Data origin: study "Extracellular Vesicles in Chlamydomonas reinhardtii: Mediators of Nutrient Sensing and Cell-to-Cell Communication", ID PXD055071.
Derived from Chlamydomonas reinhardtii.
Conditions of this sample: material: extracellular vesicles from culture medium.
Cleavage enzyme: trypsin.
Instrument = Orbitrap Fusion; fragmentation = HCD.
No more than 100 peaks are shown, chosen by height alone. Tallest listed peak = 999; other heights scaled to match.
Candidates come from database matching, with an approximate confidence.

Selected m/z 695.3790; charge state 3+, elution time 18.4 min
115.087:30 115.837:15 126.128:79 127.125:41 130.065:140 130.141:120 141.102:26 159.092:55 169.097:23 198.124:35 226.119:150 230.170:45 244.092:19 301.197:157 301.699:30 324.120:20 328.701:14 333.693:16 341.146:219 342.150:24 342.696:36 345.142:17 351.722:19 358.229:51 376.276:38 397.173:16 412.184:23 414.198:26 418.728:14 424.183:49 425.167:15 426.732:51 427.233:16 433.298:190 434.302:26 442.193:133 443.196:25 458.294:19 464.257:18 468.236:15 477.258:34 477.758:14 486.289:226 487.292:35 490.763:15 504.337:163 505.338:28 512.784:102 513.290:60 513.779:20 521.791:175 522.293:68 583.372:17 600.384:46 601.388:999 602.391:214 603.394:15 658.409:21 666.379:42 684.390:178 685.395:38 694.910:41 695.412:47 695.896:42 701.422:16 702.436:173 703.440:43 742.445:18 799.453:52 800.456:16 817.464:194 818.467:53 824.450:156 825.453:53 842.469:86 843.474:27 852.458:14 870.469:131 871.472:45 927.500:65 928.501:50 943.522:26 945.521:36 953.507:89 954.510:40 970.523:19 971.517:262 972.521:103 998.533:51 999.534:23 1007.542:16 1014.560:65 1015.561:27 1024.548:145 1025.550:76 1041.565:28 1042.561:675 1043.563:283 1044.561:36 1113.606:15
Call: [+229.1629]-QQPTWTAPQDTPAGK[+229.1629]
How sure: 99%
Modified residues: a TMT 6/10/11-plex tag on the N-terminus and a TMT 6/10/11-plex tag on K15
Elemental formula: C87[13C]8H148N22[15N]2O28
Monoisotopic mass: 2083.1104 Da
Precursor mass error: +2.3 ppm
Intensity explained: 84%
Bond coverage: 13 of 14
Assigned peaks: reporter 126.128; reporter 127.125; reporter 130.141; internal-AP-CO 141.102; W immonium 159.092; internal-AP 169.097; internal-QP-CO 198.124; internal-QP 226.119; intact tag 230.170; internal-QD 244.092; y4++ 301.197; y4++ isotope 301.699; internal-PQD 341.146; internal-PQD isotope 342.150; internal-QDT 345.142; y5++ 351.722; b1 358.229; y1 376.276; internal-APQD 412.184; y2 433.298; y2 isotope 434.302; internal-PQDT 442.193; internal-PQDT isotope 443.196; a2 458.294; y7-H2O++ 464.257; b2 486.289; b2 isotope 487.292; y3 504.337; y3 isotope 505.338; y8-H2O++ 512.784; y8-H2O++ isotope 513.290; y8++ 521.791; y8++ isotope 522.293; y4 601.388; y4 isotope 602.391; y4 2nd isotope 603.394; b4-H2O 666.379; b4 684.390; b4 isotope 685.395; y5 702.436; y5 isotope 703.440; y6-H2O 799.453; y6-H2O isotope 800.456; y6 817.464; y6 isotope 818.467; a5 842.469; a5 isotope 843.474; b5-H2O 852.458; b5 870.469; b5 isotope 871.472; a6 943.522; y7 945.521; b6-H2O 953.507; b6-H2O isotope 954.510; b6 971.517; b6 isotope 972.521; a7 1014.560; a7 isotope 1015.561; b7-H2O 1024.548; b7-H2O isotope 1025.550; b7 1042.561; b7 isotope 1043.563; b7 2nd isotope 1044.561; y9 1113.606